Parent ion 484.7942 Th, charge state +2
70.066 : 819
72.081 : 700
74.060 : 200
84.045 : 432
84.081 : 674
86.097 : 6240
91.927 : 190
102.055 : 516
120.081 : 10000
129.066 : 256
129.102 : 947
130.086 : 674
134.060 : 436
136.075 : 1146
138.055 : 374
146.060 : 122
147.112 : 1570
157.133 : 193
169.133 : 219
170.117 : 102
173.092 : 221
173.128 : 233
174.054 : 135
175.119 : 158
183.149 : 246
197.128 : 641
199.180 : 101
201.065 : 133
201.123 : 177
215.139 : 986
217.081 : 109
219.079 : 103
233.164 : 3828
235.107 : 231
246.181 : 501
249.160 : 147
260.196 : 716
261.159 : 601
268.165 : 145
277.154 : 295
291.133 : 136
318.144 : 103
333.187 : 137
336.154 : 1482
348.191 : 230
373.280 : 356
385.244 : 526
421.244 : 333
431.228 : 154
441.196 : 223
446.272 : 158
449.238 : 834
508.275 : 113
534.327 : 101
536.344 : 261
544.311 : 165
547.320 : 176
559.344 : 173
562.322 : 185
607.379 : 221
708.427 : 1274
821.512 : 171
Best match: FLTAYLIK (confidence 99%)
Elemental formula: C49H77N9O11; Theoretical neutral mass: 967.5743 Da; Share of listed intensity explained: 79%; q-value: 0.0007; Protein: Type II secretion system protein E (Cthe_0629, A3DD35); Species: Acetivibrio thermocellus
Fragment ions: y1+ at 147.112, y2+ at 260.196, y3+ at 373.280, y4+ at 536.344, y5+ at 607.379, y6+ at 708.427, y7+ at 821.512, b2+ at 261.159, y1-H2O+ at 129.102, y1-NH3+ at 130.086, a2+ at 233.164, int(TA) at 173.092, int(LT-H2O) at 197.128, int(LT) at 215.139, int(AY) at 235.107, int(YL-CO) at 249.160, int(YL) at 277.154, int(TAY-H2O) at 318.144, int(TAY) at 336.154, int(AYL) at 348.191, int(LTAY) at 449.238, T immonium at 74.060, K-NH3 immonium at 84.081, L/I immonium at 86.097, F immonium at 120.081, Y immonium at 136.075

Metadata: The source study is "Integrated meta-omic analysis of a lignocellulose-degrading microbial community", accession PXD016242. Protease: trypsin. Instrument: Q Exactive (fragmentation by HCD).